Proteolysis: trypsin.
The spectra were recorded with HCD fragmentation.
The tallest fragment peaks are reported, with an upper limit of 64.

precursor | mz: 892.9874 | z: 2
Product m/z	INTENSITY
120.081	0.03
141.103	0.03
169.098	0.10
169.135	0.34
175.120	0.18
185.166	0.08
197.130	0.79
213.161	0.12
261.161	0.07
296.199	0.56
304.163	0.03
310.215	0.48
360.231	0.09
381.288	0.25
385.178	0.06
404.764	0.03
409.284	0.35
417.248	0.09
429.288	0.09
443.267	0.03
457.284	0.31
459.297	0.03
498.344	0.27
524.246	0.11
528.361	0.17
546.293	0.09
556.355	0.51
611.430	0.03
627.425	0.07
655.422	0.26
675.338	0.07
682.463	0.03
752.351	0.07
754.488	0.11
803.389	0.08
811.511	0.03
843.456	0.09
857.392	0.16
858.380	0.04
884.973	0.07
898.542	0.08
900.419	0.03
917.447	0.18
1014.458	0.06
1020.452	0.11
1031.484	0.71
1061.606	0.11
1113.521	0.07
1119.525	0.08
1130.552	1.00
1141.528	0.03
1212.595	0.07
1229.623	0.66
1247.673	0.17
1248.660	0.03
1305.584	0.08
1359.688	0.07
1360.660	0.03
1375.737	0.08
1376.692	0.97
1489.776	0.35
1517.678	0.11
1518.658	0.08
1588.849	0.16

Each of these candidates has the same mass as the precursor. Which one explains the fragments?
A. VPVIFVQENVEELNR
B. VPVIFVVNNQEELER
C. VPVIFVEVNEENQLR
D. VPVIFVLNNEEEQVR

Select B (VPVIFVVNNQEELER). Matching b and y ions: 12 for A, 20 for B, 12 for C and 12 for D.

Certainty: very strong
Ion assignments:
120.081	imm(F)
169.135	a2
175.120	y1
185.166	int(VI-CO)
197.130	b2
213.161	int(VI)
261.161	int(IF)
296.199	b3
304.163	y2
310.215	int(PVI)
360.231	int(VIF)
381.288	a4
409.284	b4
417.248	y3
457.284	int(PVIF)
459.297	int(VIFV)
528.361	a5
546.293	y4
556.355	b5
627.425	a6
655.422	b6
675.338	y5
754.488	b7
803.389	y6
843.456	y14^2
900.419	y7-NH3
917.447	y7
1014.458	y8-NH3
1031.484	y8
1113.521	y9-NH3
1130.552	y9
1212.595	y10-NH3
1229.623	y10
1376.692	y11
1489.776	y12
1588.849	y13